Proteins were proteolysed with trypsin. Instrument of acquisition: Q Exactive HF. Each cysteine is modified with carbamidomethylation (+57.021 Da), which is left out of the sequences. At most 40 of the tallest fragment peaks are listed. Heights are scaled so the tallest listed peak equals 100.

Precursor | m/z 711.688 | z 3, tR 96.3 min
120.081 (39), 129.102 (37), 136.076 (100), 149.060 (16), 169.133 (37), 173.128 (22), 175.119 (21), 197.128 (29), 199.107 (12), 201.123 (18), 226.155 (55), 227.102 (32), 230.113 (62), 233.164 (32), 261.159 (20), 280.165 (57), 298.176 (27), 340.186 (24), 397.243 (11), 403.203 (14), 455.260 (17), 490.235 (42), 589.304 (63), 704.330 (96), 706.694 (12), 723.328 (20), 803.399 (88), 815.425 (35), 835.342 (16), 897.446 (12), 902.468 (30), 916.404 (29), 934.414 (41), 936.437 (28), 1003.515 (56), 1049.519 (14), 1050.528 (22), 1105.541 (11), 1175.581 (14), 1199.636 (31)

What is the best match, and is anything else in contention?
LFTDDGDAVPVTVVDVSNNR
Conf.: high
Not ruled out: none

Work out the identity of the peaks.
175.119 [y1] | 403.203 [y3] | 490.235 [y4] | 589.304 [y5] | 704.330 [y6] | 803.399 [y7] | 902.468 [y8] | 1003.515 [y9] | 1199.636 [y11] | 261.159 [b2] | 835.342 [b8] | 934.414 [b9] | 916.404 [b9-18] | 233.164 [a2] | 169.133 [int. VP-28] | 173.128 [int. VT-28] | 197.128 [int. VP] | 201.123 [int. VT] | 280.165 [int. PVT-18] | 298.176 [int. PVT] | 397.243 [int. VPVT] | 120.081 [immonium F]

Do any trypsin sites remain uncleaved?
There are none.

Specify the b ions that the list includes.
b2, b8 and b9.